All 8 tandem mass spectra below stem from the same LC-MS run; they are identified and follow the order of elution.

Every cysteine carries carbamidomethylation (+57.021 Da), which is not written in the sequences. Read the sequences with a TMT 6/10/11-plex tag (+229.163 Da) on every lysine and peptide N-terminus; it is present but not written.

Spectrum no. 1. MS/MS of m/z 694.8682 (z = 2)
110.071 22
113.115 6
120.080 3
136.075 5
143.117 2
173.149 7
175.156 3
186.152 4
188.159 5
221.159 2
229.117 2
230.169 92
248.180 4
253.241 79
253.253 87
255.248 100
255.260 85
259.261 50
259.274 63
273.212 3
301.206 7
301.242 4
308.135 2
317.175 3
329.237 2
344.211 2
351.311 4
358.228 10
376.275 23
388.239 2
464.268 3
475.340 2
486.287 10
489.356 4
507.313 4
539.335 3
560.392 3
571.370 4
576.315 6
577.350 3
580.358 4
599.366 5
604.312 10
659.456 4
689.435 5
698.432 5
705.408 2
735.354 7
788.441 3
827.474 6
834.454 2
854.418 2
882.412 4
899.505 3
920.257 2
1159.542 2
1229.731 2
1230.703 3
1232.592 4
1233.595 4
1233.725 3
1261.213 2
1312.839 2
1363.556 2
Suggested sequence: ASSEMFMK
Match probability: 90%
Monoisotopic mass: 1387.7245 Da
Mass error: -1.9 ppm
Explained intensity: 20%
Peak labels:
376.28,y1
507.31,y2
301.21,b1
388.24,b2
604.31,b4
735.35,b5
882.41,b6
273.21,a1
576.32,a4
120.08,imm(F)
230.17,tag ion

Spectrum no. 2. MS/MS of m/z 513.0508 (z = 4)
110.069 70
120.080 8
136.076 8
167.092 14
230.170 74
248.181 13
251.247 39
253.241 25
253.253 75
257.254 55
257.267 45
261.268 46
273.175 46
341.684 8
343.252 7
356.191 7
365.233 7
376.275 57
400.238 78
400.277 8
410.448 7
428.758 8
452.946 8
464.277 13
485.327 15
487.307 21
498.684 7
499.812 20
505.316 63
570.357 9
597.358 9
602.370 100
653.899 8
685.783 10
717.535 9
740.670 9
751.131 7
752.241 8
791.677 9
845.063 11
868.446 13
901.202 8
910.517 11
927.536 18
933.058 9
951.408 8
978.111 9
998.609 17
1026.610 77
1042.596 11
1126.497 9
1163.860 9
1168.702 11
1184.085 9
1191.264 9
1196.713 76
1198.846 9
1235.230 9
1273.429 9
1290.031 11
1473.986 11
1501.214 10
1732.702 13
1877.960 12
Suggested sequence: LDRLEAVIGHNPEK
Match probability: 99%
Monoisotopic mass: 2048.1784 Da
Mass error: -2.1 ppm
Explained intensity: 43%
Peak labels:
376.28,y1
505.32,y2
602.37,y3
597.36,y9++
343.25,b1
428.76,b5++
927.54,b6
464.28,b6++
1026.61,b7
570.36,b8++
1196.71,b9
487.31,y2-H2O
910.52,b6-NH3
110.07,imm(H)
230.17,tag ion

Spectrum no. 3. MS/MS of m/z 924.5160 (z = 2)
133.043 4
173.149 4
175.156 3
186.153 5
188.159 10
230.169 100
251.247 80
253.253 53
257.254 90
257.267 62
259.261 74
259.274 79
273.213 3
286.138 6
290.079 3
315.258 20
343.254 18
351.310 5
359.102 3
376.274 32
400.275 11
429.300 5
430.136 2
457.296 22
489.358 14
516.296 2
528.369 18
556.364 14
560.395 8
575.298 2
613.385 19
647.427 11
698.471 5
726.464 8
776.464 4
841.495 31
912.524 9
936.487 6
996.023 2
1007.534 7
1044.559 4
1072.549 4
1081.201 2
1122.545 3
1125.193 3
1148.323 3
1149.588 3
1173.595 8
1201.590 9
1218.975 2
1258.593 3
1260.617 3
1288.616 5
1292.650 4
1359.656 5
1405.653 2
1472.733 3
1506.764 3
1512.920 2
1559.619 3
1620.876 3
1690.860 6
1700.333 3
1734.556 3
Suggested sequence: LGGVGLDACESAIK
Match probability: 99%
Monoisotopic mass: 1847.0228 Da
Mass error: -2.9 ppm
Explained intensity: 43%
Peak labels:
376.27,y1
489.36,y2
560.40,y3
647.43,y4
776.46,y5
936.49,y6
1007.53,y7
1122.55,y8
1292.65,y10
343.25,b1
400.28,b2
457.30,b3
556.36,b4
613.39,b5
726.46,b6
841.50,b7
912.52,b8
1072.55,b9
1201.59,b10
1288.62,b11
1359.66,b12
1472.73,b13
315.26,a1
429.30,a3
528.37,a4
698.47,a6
1044.56,a9
286.14,internal-GLD
133.04,imm(C(cam))
230.17,tag ion

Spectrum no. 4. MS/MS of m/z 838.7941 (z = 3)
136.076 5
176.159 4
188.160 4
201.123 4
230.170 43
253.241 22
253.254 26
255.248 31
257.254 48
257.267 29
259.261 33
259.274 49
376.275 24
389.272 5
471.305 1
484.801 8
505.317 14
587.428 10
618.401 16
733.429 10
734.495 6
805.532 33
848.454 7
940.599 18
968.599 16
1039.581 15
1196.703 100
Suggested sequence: KFAYIDLENNDDLEK
Match probability: 99%
Monoisotopic mass: 2513.3622 Da
Mass error: -0.7 ppm
Explained intensity: 53%
Peak labels:
376.28,y1
505.32,y2
618.40,y3
733.43,y4
848.45,y5
587.43,b1
734.50,b2
805.53,b3
968.60,b4
484.80,b4++
1196.70,b6
940.60,a4
136.08,imm(Y)
230.17,tag ion

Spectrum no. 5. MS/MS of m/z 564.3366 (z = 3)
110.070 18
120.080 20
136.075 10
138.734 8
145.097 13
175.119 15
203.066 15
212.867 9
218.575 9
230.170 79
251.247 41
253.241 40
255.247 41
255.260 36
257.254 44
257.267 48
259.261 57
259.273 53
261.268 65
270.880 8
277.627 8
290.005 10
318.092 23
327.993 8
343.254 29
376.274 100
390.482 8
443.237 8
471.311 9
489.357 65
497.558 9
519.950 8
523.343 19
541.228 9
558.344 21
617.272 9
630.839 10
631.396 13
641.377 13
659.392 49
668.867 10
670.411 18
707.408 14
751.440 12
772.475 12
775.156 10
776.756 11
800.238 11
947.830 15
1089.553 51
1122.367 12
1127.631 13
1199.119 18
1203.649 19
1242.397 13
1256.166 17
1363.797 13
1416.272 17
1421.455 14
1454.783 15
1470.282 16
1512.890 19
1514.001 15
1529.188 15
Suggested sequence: LQSTISDDLIK
Match probability: 99%
Monoisotopic mass: 1689.9918 Da
Mass error: -2.3 ppm
Explained intensity: 33%
Peak labels:
376.27,y1
489.36,y2
343.25,b1
471.31,b2
558.34,b3
659.39,b4
772.48,b5
1089.55,b8
1203.65,y9-NH3
641.38,b4-H2O
631.40,a4
318.09,internal-SDD
230.17,tag ion

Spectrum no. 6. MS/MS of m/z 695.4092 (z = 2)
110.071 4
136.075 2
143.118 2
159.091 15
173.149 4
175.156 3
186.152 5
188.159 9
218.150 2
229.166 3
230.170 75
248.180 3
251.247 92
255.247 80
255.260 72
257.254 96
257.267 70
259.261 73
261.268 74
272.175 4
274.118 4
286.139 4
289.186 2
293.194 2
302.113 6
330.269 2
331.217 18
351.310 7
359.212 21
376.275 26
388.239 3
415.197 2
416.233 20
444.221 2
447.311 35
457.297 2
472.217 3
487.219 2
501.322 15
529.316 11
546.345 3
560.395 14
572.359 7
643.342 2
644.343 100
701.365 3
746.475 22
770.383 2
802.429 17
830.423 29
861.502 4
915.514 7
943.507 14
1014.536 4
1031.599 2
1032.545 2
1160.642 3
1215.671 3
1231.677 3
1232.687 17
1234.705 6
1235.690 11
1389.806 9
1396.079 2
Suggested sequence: EGLDWIAK
Match probability: 99%
Monoisotopic mass: 1388.8069 Da
Mass error: -2.2 ppm
Explained intensity: 40%
Peak labels:
376.28,y1
447.31,y2
560.40,y3
746.48,y4
861.50,y5
1031.60,y7
359.21,b1
416.23,b2
529.32,b3
644.34,b4
830.42,b5
943.51,b6
1014.54,b7
331.22,a1
388.24,a2
501.32,a3
802.43,a5
915.51,a6
1389.81,precursor
286.14,internal-GLD
415.20,internal-LDW
472.22,internal-GLDW
159.09,imm(W)
230.17,tag ion

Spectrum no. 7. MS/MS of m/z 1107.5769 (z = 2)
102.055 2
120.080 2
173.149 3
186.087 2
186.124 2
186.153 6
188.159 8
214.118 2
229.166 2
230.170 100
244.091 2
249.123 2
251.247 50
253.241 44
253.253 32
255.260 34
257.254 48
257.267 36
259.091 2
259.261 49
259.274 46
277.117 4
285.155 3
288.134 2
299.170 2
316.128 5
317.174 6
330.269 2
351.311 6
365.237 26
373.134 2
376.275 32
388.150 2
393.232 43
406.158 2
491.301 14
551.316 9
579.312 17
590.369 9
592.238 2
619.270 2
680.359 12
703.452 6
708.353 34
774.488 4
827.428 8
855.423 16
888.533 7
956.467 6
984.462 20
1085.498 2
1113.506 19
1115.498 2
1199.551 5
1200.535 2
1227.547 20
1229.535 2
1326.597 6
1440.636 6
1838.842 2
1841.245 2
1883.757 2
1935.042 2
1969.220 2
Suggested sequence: YWEFEENVNALVDK
Match probability: 99%
Monoisotopic mass: 2213.1410 Da
Mass error: -0.8 ppm
Explained intensity: 47%
Peak labels:
376.28,y1
491.30,y2
590.37,y3
703.45,y4
774.49,y5
888.53,y6
393.23,b1
579.31,b2
708.35,b3
855.42,b4
984.46,b5
1113.51,b6
1227.55,b7
365.24,a1
827.43,a4
956.47,a5
1199.55,a7
285.16,internal-VNA
299.17,internal-NAL
373.13,internal-EEN
388.15,internal-EFE-H2O
406.16,internal-EFE
592.24,internal-WEFE
102.06,imm(E)
120.08,imm(F)
230.17,tag ion

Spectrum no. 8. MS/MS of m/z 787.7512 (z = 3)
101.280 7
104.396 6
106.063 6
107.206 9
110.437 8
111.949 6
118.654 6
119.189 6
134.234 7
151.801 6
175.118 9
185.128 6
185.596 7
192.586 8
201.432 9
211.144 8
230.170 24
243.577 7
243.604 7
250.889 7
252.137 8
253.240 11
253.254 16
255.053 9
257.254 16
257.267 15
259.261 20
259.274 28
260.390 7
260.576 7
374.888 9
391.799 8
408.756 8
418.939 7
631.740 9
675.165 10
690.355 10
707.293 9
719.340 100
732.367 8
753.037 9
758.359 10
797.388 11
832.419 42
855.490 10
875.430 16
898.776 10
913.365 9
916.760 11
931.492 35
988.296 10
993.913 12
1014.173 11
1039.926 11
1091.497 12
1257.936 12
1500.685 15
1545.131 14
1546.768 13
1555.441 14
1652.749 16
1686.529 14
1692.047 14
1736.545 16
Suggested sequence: SSAEDIVILLTDGQSNLNSR
Match probability: 90%
Monoisotopic mass: 2360.2386 Da
Mass error: -2.9 ppm
Explained intensity: 30%
Peak labels:
175.12,y1
690.36,y6
875.43,y8
1091.50,y10
719.34,b5
832.42,b6
931.49,b7
230.17,tag ion

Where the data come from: Sample origin: Mytilus galloprovincialis. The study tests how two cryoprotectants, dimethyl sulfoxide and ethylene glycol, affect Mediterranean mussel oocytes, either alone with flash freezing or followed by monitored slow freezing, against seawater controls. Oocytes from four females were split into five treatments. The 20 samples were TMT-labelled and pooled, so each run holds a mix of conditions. Conditions of this sample: material: oocytes; multiplexed conditions: seawater control, DMSO 1.5 M, ethylene glycol 1.5 M, each cryoprotectant with flash freezing or monitored slow freezing; fraction: 5. Digested with trypsin. Instrument | LTQ Orbitrap Elite.